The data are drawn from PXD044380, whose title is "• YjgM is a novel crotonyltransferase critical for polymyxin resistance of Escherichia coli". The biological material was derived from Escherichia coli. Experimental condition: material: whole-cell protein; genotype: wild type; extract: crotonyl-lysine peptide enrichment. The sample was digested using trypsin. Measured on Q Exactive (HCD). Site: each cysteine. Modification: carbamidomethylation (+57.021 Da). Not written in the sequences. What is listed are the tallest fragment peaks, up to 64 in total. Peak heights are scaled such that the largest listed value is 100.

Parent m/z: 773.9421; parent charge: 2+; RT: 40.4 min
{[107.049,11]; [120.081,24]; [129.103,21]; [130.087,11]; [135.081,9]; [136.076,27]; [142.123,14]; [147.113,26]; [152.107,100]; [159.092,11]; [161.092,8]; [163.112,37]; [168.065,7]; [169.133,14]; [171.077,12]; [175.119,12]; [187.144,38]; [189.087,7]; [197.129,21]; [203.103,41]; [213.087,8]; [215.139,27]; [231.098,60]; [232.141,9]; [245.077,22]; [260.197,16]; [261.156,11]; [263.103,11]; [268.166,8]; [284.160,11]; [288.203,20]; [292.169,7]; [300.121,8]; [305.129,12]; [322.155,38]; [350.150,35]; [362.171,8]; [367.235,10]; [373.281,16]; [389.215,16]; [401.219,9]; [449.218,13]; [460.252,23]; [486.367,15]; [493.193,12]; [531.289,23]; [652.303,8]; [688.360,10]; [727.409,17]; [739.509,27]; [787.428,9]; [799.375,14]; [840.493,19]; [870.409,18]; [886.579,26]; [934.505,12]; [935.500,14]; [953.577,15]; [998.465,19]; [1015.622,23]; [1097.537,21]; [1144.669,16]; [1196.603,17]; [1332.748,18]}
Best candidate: LTSTEEFGK[Crotonyl]ILLK - confident
Formula: C72H119N15O22
Theoretical neutral mass: 1545.8654 Da
Mass error: +2.7 ppm
Bond coverage: 9 of 12
Taxon: Escherichia coli
Measured neutral mass: 1545.870 Da
Peak identities:
{[107.049,11] ?; [120.081,24] immonium F; [129.103,21] y1-H2O; [130.087,11] y1-NH3; [135.081,9] ?; [136.076,27] ?; [142.123,14] ?; [147.113,26] y1; [152.107,100] ?; [159.092,11] ?; [161.092,8] ?; [163.112,37] ?; [168.065,7] ?; [169.133,14] ?; [171.077,12] ?; [175.119,12] ?; [187.144,38] a2; [189.087,7] ?; [197.129,21] b2-H2O; [203.103,41] ?; [213.087,8] ?; [215.139,27] b2; [231.098,60] ?; [232.141,9] ?; [245.077,22] ?; [260.197,16] y2; [261.156,11] ?; [263.103,11] ?; [268.166,8] ?; [284.160,11] b3-H2O; [288.203,20] ?; [292.169,7] ?; [300.121,8] ?; [305.129,12] ?; [322.155,38] ?; [350.150,35] ?; [362.171,8] ?; [367.235,10] int. GK[Crotonyl]I; [373.281,16] y3; [389.215,16] ?; [401.219,9] int. FGK[Crotonyl]; [449.218,13] ?; [460.252,23] ?; [486.367,15] y4; [493.193,12] ?; [531.289,23] ?; [652.303,8] ?; [688.360,10] ?; [727.409,17] ?; [739.509,27] y6; [787.428,9] ?; [799.375,14] ?; [840.493,19] ?; [870.409,18] ?; [886.579,26] y7; [934.505,12] ?; [935.500,14] ?; [953.577,15] ?; [998.465,19] ?; [1015.622,23] y8; [1097.537,21] ?; [1144.669,16] y9; [1196.603,17] ?; [1332.748,18] y11}